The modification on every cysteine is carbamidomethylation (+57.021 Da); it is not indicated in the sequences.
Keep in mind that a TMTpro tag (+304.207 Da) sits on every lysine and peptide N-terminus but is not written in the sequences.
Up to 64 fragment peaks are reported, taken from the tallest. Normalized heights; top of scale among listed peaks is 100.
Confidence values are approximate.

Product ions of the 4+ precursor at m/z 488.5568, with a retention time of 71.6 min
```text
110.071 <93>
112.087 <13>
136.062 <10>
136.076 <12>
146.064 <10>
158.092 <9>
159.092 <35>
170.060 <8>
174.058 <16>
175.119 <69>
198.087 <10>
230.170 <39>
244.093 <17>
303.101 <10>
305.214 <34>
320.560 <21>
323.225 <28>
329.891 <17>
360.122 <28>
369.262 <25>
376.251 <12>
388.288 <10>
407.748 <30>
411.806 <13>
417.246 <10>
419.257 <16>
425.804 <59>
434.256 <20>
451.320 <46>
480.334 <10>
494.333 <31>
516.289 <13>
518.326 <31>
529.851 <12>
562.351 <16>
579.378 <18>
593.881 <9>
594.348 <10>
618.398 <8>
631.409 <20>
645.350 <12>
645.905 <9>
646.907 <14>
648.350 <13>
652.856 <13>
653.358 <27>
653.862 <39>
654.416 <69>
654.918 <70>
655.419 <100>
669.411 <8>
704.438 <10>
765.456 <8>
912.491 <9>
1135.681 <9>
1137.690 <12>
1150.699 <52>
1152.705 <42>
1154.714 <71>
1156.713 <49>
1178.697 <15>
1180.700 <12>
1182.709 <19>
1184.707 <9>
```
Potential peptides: {"KIHAQWQK": "99%"}
Molecular formula: C72[13C]21H150N18[15N]6O20; Precursor mass error: -0.2 ppm; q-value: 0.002; Protein match: Hydroxymethylglutaryl-CoA synthase, cytoplasmic (HMGCS1, Q01581); Residues: 239-246; Taxon: Homo sapiens; Neutral mass: 1950.198 Da; Stretches of unproven order: none
Ion assignments: Imm-H = 110.071; b2++ = 425.804; y1 = 451.320; Imm-W = 159.092; intact tag = 305.214; b3++ = 494.333; b1++ = 369.262; y2 = 579.378; b3+++ = 329.891; y2-NH3 = 562.351; b4++ = 529.851; b5++ = 593.881; y3 = 765.456

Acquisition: Sample organism: Homo sapiens. Enzymatic digestion was performed using trypsin. MS instrument: Orbitrap Exploris 480 | fragmentation: HCD.